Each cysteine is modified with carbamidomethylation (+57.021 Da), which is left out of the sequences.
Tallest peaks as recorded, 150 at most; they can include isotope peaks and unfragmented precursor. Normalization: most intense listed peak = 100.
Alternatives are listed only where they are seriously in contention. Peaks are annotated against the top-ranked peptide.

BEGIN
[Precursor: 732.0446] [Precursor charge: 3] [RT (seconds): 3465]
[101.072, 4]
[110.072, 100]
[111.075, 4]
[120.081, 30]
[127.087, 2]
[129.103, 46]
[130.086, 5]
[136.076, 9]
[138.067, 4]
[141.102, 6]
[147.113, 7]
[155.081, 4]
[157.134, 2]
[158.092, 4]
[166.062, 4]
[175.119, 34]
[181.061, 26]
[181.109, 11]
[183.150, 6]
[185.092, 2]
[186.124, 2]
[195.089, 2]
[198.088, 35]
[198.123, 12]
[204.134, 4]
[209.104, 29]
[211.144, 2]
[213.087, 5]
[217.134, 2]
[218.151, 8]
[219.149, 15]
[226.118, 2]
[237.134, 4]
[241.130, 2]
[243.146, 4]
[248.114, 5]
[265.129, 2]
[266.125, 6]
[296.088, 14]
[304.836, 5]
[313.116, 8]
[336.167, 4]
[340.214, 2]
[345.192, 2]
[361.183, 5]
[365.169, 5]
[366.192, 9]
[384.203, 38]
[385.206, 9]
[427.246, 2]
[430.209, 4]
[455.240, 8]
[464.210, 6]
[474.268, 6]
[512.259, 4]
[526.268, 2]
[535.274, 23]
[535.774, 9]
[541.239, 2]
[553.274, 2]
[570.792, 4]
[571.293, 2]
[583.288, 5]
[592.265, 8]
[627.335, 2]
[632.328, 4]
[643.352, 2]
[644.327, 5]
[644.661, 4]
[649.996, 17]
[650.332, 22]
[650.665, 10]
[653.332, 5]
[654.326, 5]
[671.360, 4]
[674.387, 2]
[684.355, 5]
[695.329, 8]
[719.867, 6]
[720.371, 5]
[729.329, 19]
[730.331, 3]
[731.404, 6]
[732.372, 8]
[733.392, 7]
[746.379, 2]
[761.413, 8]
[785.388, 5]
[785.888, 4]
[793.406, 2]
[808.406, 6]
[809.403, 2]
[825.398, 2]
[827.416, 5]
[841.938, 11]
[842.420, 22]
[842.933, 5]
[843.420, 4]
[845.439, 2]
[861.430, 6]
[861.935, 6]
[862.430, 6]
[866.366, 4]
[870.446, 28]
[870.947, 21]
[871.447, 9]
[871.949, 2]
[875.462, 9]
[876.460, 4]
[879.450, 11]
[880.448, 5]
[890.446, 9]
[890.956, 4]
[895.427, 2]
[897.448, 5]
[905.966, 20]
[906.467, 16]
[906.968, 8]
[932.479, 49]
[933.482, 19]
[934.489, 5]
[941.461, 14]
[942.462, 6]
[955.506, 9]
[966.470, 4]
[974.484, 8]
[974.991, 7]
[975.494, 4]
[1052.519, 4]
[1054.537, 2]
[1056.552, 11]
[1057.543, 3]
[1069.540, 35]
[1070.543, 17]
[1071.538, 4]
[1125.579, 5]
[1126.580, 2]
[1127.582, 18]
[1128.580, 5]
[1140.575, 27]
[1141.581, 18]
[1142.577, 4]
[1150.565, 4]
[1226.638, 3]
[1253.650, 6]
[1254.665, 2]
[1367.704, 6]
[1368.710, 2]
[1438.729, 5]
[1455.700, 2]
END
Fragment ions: 110.072 imm H, 111.075 imm H+i, 120.081 imm F, 127.087 int. GP-CO, 155.081 int. GP, 158.092 y1-NH3, 175.119 y1, 181.109 int. HA-CO, 195.089 int. HG, 209.104 int. HA, 219.149 a2, 226.118 int. AGP, 237.134 int. VH, 266.125 int. HAG, 361.183 y3, 366.192 b3-H2O, 384.203 b3, 385.206 b3+i, 427.246 a4, 430.209 int. PFAN, 455.240 b4, 474.268 y4, 512.259 b5, 526.268 y10-H2O^2, 535.274 y10^2, 535.774 y10^2+i, 570.792 y11^2, 571.293 y11^2+i, 627.335 y12^2, 649.996 y19^3, 650.332 y19^3+i, 650.665 y19^3+2i, 674.387 y6, 684.355 y13^2, 719.867 y14^2, 720.371 y14^2+i, 761.413 y7, 793.406 y15^2, 827.416 b8, 841.938 y16^2, 861.430 y17-H2O^2, 861.935 y17-H2O^2+i, 862.430 y17-H2O^2+2i, 870.446 y17^2, 870.947 y17^2+i, 871.447 y17^2+2i, 871.949 y17^2+3i, 875.462 y8, 876.460 y8+i, 897.448 y18-NH3^2, 905.966 y18^2, 906.467 y18^2+i, 906.968 y18^2+2i, 932.479 y9, 933.482 y9+i, 934.489 y9+2i, 941.461 b9, 942.462 b9+i, 974.484 y19^2, 974.991 y19^2+i, 975.494 y19^2+2i, 1052.519 y10-NH3, 1054.537 b10, 1069.540 y10, 1070.543 y10+i, 1071.538 y10+2i, 1125.579 b11, 1126.580 b11+i, 1140.575 y11, 1141.581 y11+i, 1142.577 y11+2i, 1253.650 y12, 1367.704 y13, 1368.710 y13+i, 1438.729 y14
Putative peptide: FVHAGPFANIAHGNSSIIADR
Certainty: 0.99
Chemical formula: C98H148N30O28
Theoretical neutral mass: 2193.1079 Da
Source protein: C-1-tetrahydrofolate synthase, cytoplasmic (MTHFD1, P11586)
Location: 633-653
Residues the ladder does not order: F1-V2, S16-I17, A19-D20

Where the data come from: Species sampled: Homo sapiens. Experimental condition: material: liver tissue; method: LC-MS/MS, Q Exactive HF. Fragmentation: HCD.